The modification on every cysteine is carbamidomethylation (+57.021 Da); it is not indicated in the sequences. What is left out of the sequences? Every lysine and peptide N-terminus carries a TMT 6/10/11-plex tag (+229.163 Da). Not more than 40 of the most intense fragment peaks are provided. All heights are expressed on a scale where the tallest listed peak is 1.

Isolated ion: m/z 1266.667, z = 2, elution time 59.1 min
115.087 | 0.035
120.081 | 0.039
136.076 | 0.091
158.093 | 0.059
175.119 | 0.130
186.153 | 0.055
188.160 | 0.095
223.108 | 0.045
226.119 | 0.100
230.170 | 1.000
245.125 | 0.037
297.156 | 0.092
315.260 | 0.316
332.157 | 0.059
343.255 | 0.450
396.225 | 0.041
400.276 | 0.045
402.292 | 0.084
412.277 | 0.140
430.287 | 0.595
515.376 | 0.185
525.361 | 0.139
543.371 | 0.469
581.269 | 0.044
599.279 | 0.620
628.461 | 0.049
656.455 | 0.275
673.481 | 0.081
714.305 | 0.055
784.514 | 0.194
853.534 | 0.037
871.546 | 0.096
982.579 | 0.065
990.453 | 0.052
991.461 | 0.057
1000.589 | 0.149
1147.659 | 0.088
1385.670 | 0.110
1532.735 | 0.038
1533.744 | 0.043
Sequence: ISLLQSEFPQAVYIDSYSSR (confidence 0.99)
Modifications: only the fixed ones | Chemical formula: C112[13C]4H179N26[15N]O36 | Theoretical neutral mass: 2531.3111 Da | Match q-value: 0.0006 | From protein: NADH dehydrogenase [ubiquinone] 1 alpha subcomplex assembly factor 3 (Ndufaf3, Q9JKL4) | Taxon: Mus musculus | Observed mass: 2531.319 Da | Residues whose order the peaks leave open: P9-V12, Y13-I14, S16-S19
Identified fragments:
230.170,whole tag
599.279,y(5)
430.287,b(2)
543.371,b(3)
343.255,b(1)
315.260,a(1)
656.455,b(4)
784.514,b(5)
515.376,a(3)
1000.589,b(7)
412.277,b(2)-H2O
525.361,b(3)-H2O
175.119,y(1)
1385.670,y(12)
226.119,internal-PQ
871.546,b(6)
297.156,internal-PQA
136.076,Imm-Y
1147.659,b(8)
402.292,a(2)
982.579,b(7)-H2O
332.157,y(3)-NH3
158.093,y(1)-NH3
991.461,y(8) 13C
714.305,y(6)
990.453,y(8)
628.461,a(4)
581.269,y(5)-H2O
1533.744,y(13) 13C
396.225,internal-PQAV
120.081,Imm-F
1532.735,y(13)
245.125,y(2)-NH3
853.534,b(6)-H2O

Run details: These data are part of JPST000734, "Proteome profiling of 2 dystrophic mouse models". Sampled organism(s): Mus musculus. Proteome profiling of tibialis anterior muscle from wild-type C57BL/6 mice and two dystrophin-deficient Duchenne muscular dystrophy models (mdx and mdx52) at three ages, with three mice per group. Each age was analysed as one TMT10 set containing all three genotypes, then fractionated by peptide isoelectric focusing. The enzyme used for digestion was trypsin. Spectra from Q Exactive, fragmentation method HCD.